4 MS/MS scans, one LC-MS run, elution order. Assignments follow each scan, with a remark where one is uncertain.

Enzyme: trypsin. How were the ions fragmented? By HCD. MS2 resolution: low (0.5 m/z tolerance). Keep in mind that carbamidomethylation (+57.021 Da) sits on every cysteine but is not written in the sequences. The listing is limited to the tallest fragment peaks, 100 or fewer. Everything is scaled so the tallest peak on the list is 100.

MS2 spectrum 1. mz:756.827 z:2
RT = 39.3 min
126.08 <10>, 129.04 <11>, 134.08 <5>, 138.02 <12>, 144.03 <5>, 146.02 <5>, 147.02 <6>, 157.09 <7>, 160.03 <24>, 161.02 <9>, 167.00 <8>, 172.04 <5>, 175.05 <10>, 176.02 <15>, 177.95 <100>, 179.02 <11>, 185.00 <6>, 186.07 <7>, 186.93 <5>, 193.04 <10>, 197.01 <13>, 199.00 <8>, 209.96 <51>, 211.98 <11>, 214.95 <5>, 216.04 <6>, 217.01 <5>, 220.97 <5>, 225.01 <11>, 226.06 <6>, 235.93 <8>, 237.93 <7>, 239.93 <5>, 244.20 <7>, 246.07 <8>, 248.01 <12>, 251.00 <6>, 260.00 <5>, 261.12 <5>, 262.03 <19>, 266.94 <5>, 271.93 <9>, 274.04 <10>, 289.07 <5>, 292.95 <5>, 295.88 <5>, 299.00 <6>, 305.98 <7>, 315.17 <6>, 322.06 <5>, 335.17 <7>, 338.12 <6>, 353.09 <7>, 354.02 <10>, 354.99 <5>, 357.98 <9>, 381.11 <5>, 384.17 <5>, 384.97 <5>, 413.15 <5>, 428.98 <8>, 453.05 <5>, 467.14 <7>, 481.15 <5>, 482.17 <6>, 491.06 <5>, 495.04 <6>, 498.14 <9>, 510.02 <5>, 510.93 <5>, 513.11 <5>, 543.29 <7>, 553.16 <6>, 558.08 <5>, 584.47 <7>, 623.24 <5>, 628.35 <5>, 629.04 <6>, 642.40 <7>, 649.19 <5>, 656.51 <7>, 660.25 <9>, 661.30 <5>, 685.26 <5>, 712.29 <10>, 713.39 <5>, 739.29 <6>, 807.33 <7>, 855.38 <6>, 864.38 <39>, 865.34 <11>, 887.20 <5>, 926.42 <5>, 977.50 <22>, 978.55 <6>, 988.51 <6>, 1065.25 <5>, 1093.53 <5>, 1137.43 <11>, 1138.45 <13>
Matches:
- SCQCLGFGSGHFR: 90%
Share of listed intensity explained: 18%
Stretches of unproven order: S1-C2, G8-H11
Assignments: 864.38 y8, 977.50 y9, 248.01 b2, 865.34 y8 13C, 1137.43 y10, 175.05 y1, 357.98 b3-H2O, 660.25 y6, 498.14 y4-H2O, 807.33 y7, 157.09 y1-H2O, 978.55 y9 13C, 661.30 y6 13C, 322.06 y2, 649.19 b5

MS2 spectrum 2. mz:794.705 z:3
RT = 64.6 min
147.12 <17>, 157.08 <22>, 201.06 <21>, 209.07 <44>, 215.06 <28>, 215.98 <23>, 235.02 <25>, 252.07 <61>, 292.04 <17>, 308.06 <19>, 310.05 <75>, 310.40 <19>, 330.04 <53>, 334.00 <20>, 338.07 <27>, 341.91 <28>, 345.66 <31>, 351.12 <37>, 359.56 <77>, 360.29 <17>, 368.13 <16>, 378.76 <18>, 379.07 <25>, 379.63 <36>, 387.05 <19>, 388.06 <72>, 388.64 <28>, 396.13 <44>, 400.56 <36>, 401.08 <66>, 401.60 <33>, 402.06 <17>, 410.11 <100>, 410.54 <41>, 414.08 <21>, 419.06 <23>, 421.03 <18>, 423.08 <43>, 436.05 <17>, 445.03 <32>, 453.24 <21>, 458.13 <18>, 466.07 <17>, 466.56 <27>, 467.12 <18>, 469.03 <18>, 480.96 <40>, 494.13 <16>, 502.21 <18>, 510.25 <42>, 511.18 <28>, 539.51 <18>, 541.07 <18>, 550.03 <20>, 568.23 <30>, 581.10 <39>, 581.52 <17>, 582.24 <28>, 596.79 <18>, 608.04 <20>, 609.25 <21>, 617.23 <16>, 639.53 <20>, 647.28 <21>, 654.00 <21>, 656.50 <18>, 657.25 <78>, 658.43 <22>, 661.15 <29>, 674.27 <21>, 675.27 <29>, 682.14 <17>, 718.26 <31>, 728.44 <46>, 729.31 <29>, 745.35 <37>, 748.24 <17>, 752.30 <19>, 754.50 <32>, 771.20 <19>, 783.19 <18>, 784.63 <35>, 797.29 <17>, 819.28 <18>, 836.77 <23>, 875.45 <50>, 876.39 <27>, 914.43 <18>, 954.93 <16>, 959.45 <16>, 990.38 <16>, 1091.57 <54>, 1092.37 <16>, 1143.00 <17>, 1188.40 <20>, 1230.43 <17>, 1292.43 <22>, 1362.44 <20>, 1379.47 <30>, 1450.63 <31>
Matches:
- [Carbamyl]-AHVDDHTLASSNTDFAFSLYK: 80%
- other: 20%
Assignments: 410.11 b7++, 657.25 y5, 359.56 b6++, 310.05 y2, 252.07 b2, 1091.57 y9, 875.45 y7, 728.44 y6, 423.08 y3, 510.25 y4, 581.10 b5, 351.12 b3, 754.50 b14++, 1450.63 y13, 718.26 b6, 1379.47 y12, 876.39 y7 13C, 658.43 y5 13C, 1292.43 y11, 647.28 y11++, 502.21 b9++, 819.28 b7, 914.43 b8-H2O, 466.07 b4, 292.04 y2-H2O, 147.12 y1, 990.38 y8, 959.45 y17++

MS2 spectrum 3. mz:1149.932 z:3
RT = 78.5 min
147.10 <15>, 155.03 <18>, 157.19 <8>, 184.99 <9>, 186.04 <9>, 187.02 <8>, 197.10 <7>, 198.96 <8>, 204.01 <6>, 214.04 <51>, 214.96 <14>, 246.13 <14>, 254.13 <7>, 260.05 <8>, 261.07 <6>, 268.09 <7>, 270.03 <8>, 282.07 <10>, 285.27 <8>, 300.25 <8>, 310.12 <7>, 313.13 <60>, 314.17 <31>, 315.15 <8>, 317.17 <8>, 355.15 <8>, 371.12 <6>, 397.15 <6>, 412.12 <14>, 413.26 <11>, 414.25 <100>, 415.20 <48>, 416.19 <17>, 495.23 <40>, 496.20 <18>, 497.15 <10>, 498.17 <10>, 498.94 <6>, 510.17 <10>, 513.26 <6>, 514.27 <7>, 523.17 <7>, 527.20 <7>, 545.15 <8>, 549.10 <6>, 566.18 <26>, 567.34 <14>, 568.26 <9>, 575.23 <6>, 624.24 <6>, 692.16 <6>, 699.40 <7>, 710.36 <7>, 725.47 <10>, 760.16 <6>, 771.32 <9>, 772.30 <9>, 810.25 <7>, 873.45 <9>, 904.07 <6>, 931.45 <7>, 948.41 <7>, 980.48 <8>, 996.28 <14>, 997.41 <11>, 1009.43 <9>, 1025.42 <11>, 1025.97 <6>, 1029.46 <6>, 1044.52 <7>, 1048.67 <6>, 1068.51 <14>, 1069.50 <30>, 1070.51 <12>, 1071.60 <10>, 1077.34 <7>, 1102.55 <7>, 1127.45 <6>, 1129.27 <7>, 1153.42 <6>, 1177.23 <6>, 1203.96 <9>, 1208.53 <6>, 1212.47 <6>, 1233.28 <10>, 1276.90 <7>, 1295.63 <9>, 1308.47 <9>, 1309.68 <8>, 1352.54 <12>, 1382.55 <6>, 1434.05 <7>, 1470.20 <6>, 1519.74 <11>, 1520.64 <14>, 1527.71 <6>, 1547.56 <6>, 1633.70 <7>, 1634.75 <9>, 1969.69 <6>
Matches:
- [Carbamyl]-GIVVTAYSPLGSPDRPWAKPEDPSILEDPGIK: 40%
- other: 60%
Assignments: 414.25 y4, 313.13 b3, 214.04 b2, 495.23 b5-H2O, 566.18 b6-H2O, 496.20 b5-H2O 13C, 147.10 y1, 412.12 b4, 1068.51 y10, 1520.64 y14-NH3, 1519.74 y14-H2O, 1295.63 y12-NH3, 771.32 y7, 317.17 y3, 285.27 a3, 260.05 y2, 1044.52 b10, 931.45 b9, 1382.55 b14-H2O, 513.26 b5, 397.15 y4-NH3

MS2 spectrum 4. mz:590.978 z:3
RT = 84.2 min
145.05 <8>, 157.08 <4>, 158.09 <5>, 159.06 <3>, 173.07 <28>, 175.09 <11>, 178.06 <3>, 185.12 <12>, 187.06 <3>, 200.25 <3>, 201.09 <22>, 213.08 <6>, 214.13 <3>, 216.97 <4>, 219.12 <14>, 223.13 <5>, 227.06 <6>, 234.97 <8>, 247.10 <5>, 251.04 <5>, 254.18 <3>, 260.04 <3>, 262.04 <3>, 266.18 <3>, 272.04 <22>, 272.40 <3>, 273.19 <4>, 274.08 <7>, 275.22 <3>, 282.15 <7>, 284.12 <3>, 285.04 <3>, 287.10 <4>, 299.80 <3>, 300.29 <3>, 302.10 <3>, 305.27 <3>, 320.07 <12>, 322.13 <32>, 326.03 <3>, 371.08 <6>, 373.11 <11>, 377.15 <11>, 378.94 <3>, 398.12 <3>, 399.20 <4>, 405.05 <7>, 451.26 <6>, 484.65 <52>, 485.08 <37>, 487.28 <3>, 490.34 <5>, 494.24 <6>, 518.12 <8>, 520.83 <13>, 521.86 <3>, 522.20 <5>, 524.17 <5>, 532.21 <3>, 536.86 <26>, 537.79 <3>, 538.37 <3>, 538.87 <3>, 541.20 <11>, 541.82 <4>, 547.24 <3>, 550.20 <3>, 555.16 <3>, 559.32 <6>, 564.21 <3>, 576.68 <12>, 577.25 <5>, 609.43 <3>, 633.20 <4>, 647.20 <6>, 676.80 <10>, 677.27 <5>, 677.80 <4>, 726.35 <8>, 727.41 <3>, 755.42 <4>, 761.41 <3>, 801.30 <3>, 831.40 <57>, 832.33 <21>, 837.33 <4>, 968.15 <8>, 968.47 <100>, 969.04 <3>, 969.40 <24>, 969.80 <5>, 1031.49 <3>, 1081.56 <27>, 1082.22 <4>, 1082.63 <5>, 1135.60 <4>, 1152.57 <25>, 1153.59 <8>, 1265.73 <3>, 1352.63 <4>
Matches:
- GDFVSLALHN[Ammonia-loss]GLLEFR: 75%
- other: 25%
Assignments: 968.47 y8, 831.40 y7, 485.08 y8++, 322.13 y2, 173.07 b2, 1081.56 y9, 1152.57 y10, 832.33 y7 13C, 576.68 y10++, 320.07 b3, 175.09 y1, 541.20 y9++, 676.80 y12++, 726.35 y13++, 1153.59 y10 13C, 145.05 a2, 451.26 y3, 158.09 y1-NH3, 1352.63 y12, 157.08 y1-H2O, 1265.73 y11, 547.24 y4-NH3, 564.21 y4, 302.10 b3-H2O